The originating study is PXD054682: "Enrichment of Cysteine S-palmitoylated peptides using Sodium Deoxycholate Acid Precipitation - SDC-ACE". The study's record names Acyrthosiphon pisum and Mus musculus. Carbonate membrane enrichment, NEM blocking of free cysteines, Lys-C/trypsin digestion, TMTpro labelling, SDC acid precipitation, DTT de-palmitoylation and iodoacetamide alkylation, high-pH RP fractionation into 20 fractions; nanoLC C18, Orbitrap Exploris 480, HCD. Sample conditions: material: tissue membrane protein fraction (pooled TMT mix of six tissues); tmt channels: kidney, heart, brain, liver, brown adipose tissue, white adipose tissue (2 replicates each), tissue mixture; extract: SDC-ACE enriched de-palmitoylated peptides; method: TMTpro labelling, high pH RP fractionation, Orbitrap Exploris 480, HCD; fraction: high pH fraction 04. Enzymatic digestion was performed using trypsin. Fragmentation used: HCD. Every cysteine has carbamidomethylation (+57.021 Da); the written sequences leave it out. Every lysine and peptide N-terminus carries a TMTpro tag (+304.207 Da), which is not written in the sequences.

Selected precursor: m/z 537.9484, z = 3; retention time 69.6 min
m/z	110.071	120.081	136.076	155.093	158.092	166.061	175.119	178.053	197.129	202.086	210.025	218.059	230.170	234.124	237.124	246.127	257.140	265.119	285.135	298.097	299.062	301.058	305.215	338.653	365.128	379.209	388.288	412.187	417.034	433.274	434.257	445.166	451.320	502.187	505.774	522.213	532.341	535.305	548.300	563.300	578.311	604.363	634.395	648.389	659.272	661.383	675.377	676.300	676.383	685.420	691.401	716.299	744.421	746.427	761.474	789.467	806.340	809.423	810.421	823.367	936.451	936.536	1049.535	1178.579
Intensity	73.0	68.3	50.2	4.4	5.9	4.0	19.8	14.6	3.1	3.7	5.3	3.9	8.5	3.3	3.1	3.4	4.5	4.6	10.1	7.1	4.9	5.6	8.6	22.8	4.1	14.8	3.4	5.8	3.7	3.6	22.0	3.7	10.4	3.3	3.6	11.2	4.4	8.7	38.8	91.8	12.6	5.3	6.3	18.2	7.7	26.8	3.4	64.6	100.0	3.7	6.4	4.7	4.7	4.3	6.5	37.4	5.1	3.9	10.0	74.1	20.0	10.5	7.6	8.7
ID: EELIFHCGFR - 0.99
Elemental formula: C67[13C]7H111N17[15N]2O19S | Precursor error: +2.1 ppm | Matched intensity: 73% | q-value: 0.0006 | Protein's organism: Mus musculus | Precursor neutral mass: 1610.823 Da | Residues the ladder does not order: H6-C7, G8-F9
Explained peaks:
| m/z | ion |
|---|---|
| 175.119 | y1 |
| 379.209 | y3 |
| 676.300 | y5 |
| 338.653 | y5++ |
| 823.367 | y6 |
| 412.187 | y6++ |
| 936.451 | y7 |
| 1049.535 | y8 |
| 1178.579 | y9 |
| 434.257 | b1 |
| 563.300 | b2 |
| 676.383 | b3 |
| 789.467 | b4 |
| 936.536 | b5 |
| 158.092 | y1-NH3 |
| 522.213 | y4-NH3 |
| 659.272 | y5-NH3 |
| 806.340 | y6-NH3 |
| 535.305 | a2 |
| 648.389 | a3 |
| 761.474 | a4 |
| 218.059 | internal-CG |
| 257.140 | internal-FH-CO |
| 285.135 | internal-FH |
| 298.097 | internal-HC |
| 365.128 | internal-CGF |
| 445.166 | internal-FHC |
| 502.187 | internal-FHCG |
| 110.071 | imm. H |
| 120.081 | imm. F |
| 305.215 | whole tag |